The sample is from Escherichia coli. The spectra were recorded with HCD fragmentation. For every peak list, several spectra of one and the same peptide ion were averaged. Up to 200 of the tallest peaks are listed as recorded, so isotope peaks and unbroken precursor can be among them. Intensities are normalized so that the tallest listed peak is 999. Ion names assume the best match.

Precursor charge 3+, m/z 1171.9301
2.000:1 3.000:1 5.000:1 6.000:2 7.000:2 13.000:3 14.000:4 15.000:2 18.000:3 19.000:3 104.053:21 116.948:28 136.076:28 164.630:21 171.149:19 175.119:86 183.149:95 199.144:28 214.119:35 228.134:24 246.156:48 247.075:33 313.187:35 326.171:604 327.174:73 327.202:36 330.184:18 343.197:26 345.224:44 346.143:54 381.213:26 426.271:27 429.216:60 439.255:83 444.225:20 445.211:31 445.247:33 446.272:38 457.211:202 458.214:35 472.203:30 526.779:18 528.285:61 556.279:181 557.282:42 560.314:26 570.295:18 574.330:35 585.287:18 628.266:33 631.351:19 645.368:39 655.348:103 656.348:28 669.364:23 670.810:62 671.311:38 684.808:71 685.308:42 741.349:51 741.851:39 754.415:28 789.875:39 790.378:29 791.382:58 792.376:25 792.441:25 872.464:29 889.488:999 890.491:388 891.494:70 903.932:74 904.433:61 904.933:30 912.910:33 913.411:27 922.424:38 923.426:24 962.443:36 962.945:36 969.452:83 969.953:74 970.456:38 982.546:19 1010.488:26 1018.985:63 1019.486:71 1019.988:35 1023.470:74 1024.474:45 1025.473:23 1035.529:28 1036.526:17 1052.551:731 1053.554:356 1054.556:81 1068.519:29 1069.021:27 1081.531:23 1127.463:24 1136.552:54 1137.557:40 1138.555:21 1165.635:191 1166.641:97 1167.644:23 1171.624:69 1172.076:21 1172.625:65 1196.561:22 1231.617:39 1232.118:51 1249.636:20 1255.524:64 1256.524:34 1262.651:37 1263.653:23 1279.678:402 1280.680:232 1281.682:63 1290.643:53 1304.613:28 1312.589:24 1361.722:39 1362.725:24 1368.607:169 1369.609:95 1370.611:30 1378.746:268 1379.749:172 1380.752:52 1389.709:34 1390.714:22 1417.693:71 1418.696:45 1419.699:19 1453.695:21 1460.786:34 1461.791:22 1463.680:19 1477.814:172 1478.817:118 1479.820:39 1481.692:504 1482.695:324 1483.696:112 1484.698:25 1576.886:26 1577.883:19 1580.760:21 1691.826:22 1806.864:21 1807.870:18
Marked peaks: y1+ +R 175.119 | y2+ +A 246.156 | y3+ +V 345.224 | y4+ +T 446.272 | y5+ +Q 574.330 | y6+ +A 645.368 | y7+ +F 792.441 | y8+ +P 889.488 | y8++ 445.247 | y9+ +Y 1052.551 | y9++ 526.779 | y10+ +L 1165.635 | y11+ +N 1279.678 | y12+ +V 1378.746 | y13+ +V 1477.814 | y14+ +V 1576.886 | b5+ 472.203 | b6+ +I 585.287 | b10+ 1127.463 | b11+ +Q 1255.524 | b11++ 628.266 | b12+ +I 1368.607 | b12++ 684.808 | b13+ +L 1481.692 | b13++ 741.349 | b14++ +P 789.875 | b15+ +I 1691.826 | b16+ +D 1806.864 | b16++ 903.932 | b17++ +M 969.452 | b18++ +V 1018.985 | b19++ +V 1068.519 | b22++ +VNL 1231.617 | y8-NH3+ 872.464 | y9-NH3+ 1035.529 | y13-NH3+ 1460.786 | b12-CH4SO+ 1304.613 | b13-CH4SO+ 1417.693 | b13-H2O+ 1463.680 | a13+ 1453.695 | internal VV-CO 171.149 | internal VV 199.144 | internal VN 214.119 | internal NL 228.134 | internal DM 247.075 | internal VVN 313.187 | internal PID 326.171 | internal VNL 327.202 | internal MVV 330.184 | internal DMV 346.143 | internal VVNL 426.271 | internal LPID 439.255 | internal PFAQ 444.225 | internal DMVV 445.211 | internal PIDM 457.211 | internal PIDMV 556.279 | internal PIDMVV 655.348 | imm. M 104.053 | imm. Y 136.076 | internal PID 13C 327.174 | internal PIDM 13C 458.214 | internal PIDMV 13C 557.282 | internal PIDMVV 13C 656.348 | b12++ 13C 685.308 | b13++ 13C 741.851 | b14++ 13C 790.378 | y8+ 13C 890.491 | y8+ 13C2 891.494 | b16++ 13C 904.433 | b16++ 13C2 904.933 | b17++ 13C 969.953 | b17++ 13C2 970.456 | b18++ 13C 1019.486 | b18++ 13C2 1019.988 | y9-NH3+ 13C 1036.526 | y9+ 13C 1053.554 | y9+ 13C2 1054.556 | b19++ 13C 1069.021 | y10+ 13C 1166.641 | y10+ 13C2 1167.644 | b22++ 13C 1232.118 | b11+ 13C 1256.524 | y11+ 13C 1280.680 | y11+ 13C2 1281.682 | b12+ 13C 1369.609 | b12+ 13C2 1370.611 | y12+ 13C 1379.749 | y12+ 13C2 1380.752 | b13-CH4SO+ 13C 1418.696 | b13-CH4SO+ 13C2 1419.699 | y13-NH3+ 13C 1461.791 | y13+ 13C 1478.817 | y13+ 13C2 1479.820 | b13+ 13C 1482.695 | b13+ 13C2 1483.696 | b13+ 13C3 1484.698 | y14+ 13C 1577.883 | b16+ 13C 1807.870
First choice: GLDDAIM(ox)EEHQILPIDMVVVNLYPFAQTVAR (0.99)
Modifications: oxidation on M7
Formula: C157H249N39O48S2
Monoisotopic mass: 3512.7684 Da
Explained intensity: 85%
Cleavages seen: 23 of 30
Residues whose order the peaks leave open: G1-A5, M7-H10